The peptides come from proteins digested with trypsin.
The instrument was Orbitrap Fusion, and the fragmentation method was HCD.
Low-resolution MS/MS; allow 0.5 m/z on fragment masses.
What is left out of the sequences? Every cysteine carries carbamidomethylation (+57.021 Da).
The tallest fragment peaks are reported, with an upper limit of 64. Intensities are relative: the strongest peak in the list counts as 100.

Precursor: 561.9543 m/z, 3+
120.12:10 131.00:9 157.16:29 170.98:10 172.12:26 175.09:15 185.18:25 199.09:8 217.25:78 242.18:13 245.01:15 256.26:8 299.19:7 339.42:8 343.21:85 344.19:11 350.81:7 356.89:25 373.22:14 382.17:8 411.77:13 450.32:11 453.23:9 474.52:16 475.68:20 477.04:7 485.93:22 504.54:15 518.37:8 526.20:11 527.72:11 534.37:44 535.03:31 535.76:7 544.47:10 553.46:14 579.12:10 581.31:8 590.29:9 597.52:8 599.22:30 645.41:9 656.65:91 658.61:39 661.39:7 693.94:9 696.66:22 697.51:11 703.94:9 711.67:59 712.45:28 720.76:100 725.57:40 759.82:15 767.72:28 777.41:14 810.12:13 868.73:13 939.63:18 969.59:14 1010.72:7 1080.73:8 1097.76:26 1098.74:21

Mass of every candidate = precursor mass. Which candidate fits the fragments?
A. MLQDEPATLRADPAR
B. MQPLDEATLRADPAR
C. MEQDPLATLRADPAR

Selected: A, MLQDEPATLRADPAR. Compare the matched b and y ions: 11 for A, 7 for B and 7 for C.

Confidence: confident, 99%
Assigned peaks:
- 157.16: y1-H2O
- 172.12: y3²⁺
- 175.09: y1
- 217.25: a2
- 245.01: b2
- 343.21: y3
- 356.89: y10³⁺
- 373.22: b3
- 450.32: y8²⁺
- 477.04: y9-H2O²⁺
- 485.93: y9²⁺
- 518.37: y14³⁺
- 534.37: y10²⁺
- 599.22: y11²⁺ or b5-H2O
- 656.65: y12²⁺
- 720.76: y13²⁺